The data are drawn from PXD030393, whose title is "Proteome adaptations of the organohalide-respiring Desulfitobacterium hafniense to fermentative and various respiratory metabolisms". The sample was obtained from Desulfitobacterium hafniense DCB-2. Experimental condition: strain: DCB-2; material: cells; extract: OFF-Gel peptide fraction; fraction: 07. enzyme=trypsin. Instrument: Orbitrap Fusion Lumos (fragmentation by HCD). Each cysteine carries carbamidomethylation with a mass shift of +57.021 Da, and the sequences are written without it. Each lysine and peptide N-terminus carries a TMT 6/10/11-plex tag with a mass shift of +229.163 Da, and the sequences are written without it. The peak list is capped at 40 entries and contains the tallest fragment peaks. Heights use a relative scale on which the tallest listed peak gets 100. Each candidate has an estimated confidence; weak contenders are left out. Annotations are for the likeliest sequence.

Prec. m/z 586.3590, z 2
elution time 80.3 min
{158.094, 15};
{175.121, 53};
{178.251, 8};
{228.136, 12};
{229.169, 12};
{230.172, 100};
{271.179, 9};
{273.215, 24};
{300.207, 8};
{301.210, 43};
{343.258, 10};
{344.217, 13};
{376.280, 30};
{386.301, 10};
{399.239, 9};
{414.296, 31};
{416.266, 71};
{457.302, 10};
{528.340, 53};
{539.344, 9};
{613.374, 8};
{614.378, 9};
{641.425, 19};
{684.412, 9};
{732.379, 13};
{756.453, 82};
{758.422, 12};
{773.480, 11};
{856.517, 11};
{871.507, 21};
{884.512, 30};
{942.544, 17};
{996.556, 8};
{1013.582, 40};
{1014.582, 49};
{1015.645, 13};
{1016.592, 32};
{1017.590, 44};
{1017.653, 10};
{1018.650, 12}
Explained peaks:
ion	m/z
whole tag	230.172
b5	756.453
y3	416.266
y1	175.121
b3	528.340
b1	301.210
b2	414.296
b6	884.512
a1	273.215
y7	871.507
b4	641.425
y1-NH3	158.094
y6	758.422
internal LN	228.136
a6	856.517
a2	386.301
y2-NH3	271.179
y3-NH3	399.239
Assignment: ALNLDQIR [99%]
PTMs: only the fixed ones; Molecular formula: C48[13C]4H91N14[15N]O15; Theoretical neutral mass: 1170.6924 Da; Share of listed intensity explained: 62%; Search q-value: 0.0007